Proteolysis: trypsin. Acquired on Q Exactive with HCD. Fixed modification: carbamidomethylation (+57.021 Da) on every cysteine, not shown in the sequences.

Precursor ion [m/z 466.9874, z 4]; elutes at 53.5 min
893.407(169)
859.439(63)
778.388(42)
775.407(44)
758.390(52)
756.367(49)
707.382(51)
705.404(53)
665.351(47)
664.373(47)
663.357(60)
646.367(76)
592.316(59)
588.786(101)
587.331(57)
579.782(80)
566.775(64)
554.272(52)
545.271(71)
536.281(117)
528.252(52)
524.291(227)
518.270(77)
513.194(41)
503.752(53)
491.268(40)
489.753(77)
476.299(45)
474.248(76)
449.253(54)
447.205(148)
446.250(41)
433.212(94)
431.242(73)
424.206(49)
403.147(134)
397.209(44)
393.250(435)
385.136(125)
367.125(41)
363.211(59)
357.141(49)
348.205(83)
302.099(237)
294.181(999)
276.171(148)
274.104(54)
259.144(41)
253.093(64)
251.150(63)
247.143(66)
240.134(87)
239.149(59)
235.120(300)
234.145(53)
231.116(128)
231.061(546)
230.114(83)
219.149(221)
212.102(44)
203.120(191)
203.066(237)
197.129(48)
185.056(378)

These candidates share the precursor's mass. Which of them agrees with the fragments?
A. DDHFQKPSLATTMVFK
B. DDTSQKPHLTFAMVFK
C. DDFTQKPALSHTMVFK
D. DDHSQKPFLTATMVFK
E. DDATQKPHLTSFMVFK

Answer E: DDATQKPHLTSFMVFK. Matched b and y ions: 5 for A, 6 for B, 5 for C, 5 for D and 13 for E.

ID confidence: confident
Interpreted peaks: y(3) 2+ (197.129) | a(2) (203.066) | internal MV-CO (203.120) | internal TQ-H2O (212.102) | internal VF-CO (219.149) | internal TQ (230.114) | b(2) (231.061) | internal MV (231.116) | internal PH (235.120) | internal VF (247.143) | internal HL (251.150) | a(3) (274.104) | y(2)-H2O (276.171) | y(2) (294.181) | b(3) (302.099) | internal PHL (348.205) | b(4)-H2O (385.136) | y(3) (393.250) | b(4) (403.147) | b(8) 2+ (447.205) | internal PHLT (449.253) | internal KPHL (476.299) | b(9) 2+ (503.752) | b(5)-H2O (513.194) | y(4) (524.291) | internal PHLTS (536.281) | b(10)-H2O 2+ (545.271) | b(10) 2+ (554.272) | b(11)-H2O 2+ (588.786) | y(6) (758.390) | y(7) (859.439) | b(8) (893.407)